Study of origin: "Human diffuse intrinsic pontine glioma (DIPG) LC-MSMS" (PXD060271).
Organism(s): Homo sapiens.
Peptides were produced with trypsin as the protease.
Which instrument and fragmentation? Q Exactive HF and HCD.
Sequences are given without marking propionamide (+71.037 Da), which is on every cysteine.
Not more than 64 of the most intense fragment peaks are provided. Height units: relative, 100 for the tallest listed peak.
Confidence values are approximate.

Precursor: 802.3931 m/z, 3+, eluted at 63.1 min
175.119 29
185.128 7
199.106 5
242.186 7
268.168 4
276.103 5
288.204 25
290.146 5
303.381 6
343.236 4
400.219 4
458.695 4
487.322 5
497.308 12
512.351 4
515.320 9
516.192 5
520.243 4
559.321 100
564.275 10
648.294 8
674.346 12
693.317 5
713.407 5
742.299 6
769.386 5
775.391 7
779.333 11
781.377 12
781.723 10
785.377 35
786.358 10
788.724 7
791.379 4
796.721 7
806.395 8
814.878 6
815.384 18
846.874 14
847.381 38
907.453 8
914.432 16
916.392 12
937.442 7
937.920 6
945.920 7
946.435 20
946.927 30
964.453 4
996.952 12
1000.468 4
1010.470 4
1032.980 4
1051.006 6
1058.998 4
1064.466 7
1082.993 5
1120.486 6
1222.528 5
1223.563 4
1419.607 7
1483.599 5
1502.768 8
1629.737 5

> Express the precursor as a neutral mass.
Evaluating 3 × (m/z − 1.00728) gives 2404.157 Da.

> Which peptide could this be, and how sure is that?
* KLTATPTPLGGM(ox)TGFHMQTEDR	confident, 99%

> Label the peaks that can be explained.
175.119 y1, 242.186 b2, 268.168 int PLG, 290.146 y2, 343.236 b3, 458.695 y7 2+, 487.322 a5, 497.308 b5-H2O, 515.320 b5, 520.243 y4, 648.294 y5, 713.407 b7, 779.333 y6, 796.721 precursor-NH3 3+, 814.878 y15-CH4SO 2+, 846.874 y15 2+, 916.392 y7, 945.920 y17 2+, 1120.486 y9

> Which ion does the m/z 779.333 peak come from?
Peak at m/z 779.333, assigned y6: the last 6 residues (MQTEDR), charge 1+.

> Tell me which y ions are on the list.
y1, y2, y4, y5, y6, y7, y9, y15 and y17.

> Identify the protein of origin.
Splicing factor 3B subunit 1 (SF3B1, O75533), residues 430 to 451.

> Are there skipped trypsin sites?
Missed after K1; count 1.